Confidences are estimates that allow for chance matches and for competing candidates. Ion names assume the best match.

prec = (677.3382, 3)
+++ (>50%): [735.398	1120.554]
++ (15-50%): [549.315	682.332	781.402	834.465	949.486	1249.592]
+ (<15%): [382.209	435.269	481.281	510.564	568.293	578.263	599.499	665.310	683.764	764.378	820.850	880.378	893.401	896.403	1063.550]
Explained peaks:
m/z 382.209: int. NPVA
m/z 435.269: y3+
m/z 481.281: int. PVANV
m/z 549.315: y4+
m/z 568.293: b5+
m/z 665.310: b6-NH3+
m/z 682.332: b6+
m/z 735.398: y5+
m/z 764.378: b7-NH3+
m/z 781.402: b7+
m/z 834.465: y6+
m/z 949.486: y7+
m/z 1063.550: y8+
m/z 1120.554: y9+
m/z 1249.592: y10+
Putative peptide: WNPVANVEGNDVWNFLR
Probability correct: 0.99
Elemental formula: C93H132N26O26; Monoisotopic mass: 2028.9806 Da; Matched intensity: 87%; Bonds covered: 10 of 16; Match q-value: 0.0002; Stretches of unproven order: W1-A5, F15-R17

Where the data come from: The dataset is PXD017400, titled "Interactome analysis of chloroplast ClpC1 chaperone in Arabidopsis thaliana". Source organism: Arabidopsis thaliana. Conditions of this sample: material: rosette leaf, StrepTactin affinity eluate. Digestion of the proteins employed trypsin. Run on Q Exactive.